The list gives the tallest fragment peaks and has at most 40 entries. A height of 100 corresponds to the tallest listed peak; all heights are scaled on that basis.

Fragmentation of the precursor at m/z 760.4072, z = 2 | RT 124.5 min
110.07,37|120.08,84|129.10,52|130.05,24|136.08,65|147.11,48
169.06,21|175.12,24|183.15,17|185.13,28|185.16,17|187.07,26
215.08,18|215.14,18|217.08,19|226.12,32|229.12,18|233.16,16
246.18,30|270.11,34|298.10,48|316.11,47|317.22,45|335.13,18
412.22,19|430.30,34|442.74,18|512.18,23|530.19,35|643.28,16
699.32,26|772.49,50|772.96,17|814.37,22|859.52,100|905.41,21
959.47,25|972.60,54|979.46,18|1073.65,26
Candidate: EGEMTLSSALALAVK (prob. 99%)
Modifications: none
Monoisotopic mass: 1518.7963 Da
Precursor mass error: +2.3 ppm
Bond coverage: 10 of 14
Protein: Proteasome subunit alpha type (LOC127351141, A0A8C4I413)
Protein positions: 181-195
Organism: Dicentrarchus labrax
Observed mass: 1518.800 Da
Order not fixed by the main ion series: E1-G2, S8-A11
Explained peaks:
mz,ion
147.11,y1 +K
246.18,y2 +V
317.22,y3 +A
430.30,y4 +L
772.49,y8
859.52,y9 +S
972.60,y10 +L
1073.65,y11 +T
187.07,b2 +EG
316.11,b3 +E
129.10,y1-H2O
169.06,b2-H2O
298.10,b3-H2O
530.19,b5-H2O
185.13,internal-AL
215.14,internal-TL

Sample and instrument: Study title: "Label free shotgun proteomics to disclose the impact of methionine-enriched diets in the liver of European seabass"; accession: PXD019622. Material from Dicentrarchus labrax was analysed. Sample conditions: material: liver; time: 85 days of feeding. The peptides come from proteins digested with trypsin. Note that the instrument was Q Exactive.